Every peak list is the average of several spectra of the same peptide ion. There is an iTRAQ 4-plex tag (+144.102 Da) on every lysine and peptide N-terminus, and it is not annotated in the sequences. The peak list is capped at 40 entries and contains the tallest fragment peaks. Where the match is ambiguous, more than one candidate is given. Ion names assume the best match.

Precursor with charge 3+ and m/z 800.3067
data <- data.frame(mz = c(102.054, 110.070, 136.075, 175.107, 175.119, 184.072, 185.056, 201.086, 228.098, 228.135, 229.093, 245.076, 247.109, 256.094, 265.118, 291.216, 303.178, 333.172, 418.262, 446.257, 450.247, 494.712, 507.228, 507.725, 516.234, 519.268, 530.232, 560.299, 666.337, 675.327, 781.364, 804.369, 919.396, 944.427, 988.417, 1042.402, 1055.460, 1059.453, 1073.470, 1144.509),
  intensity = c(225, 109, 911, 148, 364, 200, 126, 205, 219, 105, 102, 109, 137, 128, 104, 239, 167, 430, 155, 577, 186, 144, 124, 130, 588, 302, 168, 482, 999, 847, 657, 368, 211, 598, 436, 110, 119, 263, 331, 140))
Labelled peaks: 175.12: y1, 303.18: y2, 450.25: y3, 1042.40: y7, 333.17: b2, 446.26: b3, 560.30: b4, 675.33: b5, 804.37: b6, 919.40: b7, 519.27: y4-98, 666.34: y5-98, 781.36: y6-98, 944.43: y7-98, 1073.47: y8-98, 1144.51: y9-98, 988.42: b8-98, 1059.45: b9-98, 418.26: a3, 201.09: AE internal, 228.14: IN internal, 245.08: DE internal, 102.05: imm(E), 136.08: imm(Y)
Putative peptide: GMINDEDS(ph)AAEYDFS(ph)FQR [99%]
Calculated monoisotopic mass: 2397.8984 Da | Intensity explained: 77% | Bond coverage: 10 of 17 | Residues whose order the peaks leave open: G1-M2, S8-E11, Y12-S15

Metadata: The sample analysed here came from Plasmodium falciparum. Fragmentation mode: HCD.